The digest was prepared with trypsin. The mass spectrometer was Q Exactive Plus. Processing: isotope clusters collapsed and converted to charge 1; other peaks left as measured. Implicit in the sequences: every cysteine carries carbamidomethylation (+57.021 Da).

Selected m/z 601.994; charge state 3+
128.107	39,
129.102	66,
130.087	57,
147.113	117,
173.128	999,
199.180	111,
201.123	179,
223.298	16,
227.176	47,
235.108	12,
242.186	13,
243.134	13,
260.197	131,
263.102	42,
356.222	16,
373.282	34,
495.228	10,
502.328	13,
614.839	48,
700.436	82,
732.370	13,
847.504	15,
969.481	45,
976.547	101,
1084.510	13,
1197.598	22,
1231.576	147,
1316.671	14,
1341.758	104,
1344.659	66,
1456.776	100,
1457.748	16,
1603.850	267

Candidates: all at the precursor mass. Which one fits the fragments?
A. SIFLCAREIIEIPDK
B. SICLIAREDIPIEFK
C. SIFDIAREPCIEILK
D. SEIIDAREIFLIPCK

Select C (SIFDIAREPCIEILK). b and y ions matched in the spectrum: 4 for A, 3 for B, 9 for C and 1 for D.

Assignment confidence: very strong
Identified fragments: 147.113 is y1+, 260.197 is y2+, 373.282 is y3+, 502.328 is y4+, 614.839 is y10++, 1341.758 is y11+, 1456.776 is y12+, 1603.850 is y13+, 201.123 is b2+, 129.102 is y1-H2O+, 130.087 is y1-NH3+, 242.186 is y2-H2O+, 173.128 is a2+, 199.180 is internal-IL-CO, 227.176 is internal-IL, 235.108 is internal-FD-CO, 243.134 is internal-IE, 263.102 is internal-FD